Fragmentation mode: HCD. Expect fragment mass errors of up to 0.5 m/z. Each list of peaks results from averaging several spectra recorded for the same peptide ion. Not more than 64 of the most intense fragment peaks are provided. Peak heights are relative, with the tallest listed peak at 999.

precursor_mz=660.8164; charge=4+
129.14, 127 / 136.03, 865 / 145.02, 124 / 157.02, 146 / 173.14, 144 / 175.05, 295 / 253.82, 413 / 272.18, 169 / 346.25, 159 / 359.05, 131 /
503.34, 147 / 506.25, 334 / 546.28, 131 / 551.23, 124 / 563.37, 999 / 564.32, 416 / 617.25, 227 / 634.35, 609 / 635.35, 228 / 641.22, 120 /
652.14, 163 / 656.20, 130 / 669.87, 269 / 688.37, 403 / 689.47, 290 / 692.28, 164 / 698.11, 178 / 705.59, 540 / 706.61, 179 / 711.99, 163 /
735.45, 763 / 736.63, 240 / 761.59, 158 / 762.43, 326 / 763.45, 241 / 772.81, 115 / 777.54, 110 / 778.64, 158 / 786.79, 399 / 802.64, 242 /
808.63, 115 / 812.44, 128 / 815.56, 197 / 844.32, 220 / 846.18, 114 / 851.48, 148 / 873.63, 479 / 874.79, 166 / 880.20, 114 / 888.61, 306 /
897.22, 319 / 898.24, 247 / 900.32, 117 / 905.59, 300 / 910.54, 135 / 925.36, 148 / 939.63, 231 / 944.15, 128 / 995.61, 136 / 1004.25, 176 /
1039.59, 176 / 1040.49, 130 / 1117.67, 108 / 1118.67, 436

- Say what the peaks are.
  - y5, 563.37
- immonium Y, 136.03
- y7, 735.45
- y6, 634.35
- b13^2+, 705.59
- y5 isotope, 564.32
- y4^2+, 253.82
- b14^2+, 786.79
- y4, 506.25
- b8, 762.43
- b16^2+, 897.22
- y9, 905.59
- y1, 175.05
- y7 isotope, 736.63
- y6 isotope, 635.35
- b18^2+, 1004.25
- b10 or b19^2+, 1039.59
- b9, 925.36
- b5, 503.34
- b3^2+, 173.14
- y5-17, 546.28
- b12^2+, 641.22

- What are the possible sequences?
  SRTASSGDYNKNQYYGITAGPAYR
Probability: 0.99

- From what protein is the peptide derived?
  Outer membrane protein X (ompX, P0A917), residues 72 to 95.

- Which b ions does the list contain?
  b3, b5, b8, b9, b12, b13, b14, b16 and b18.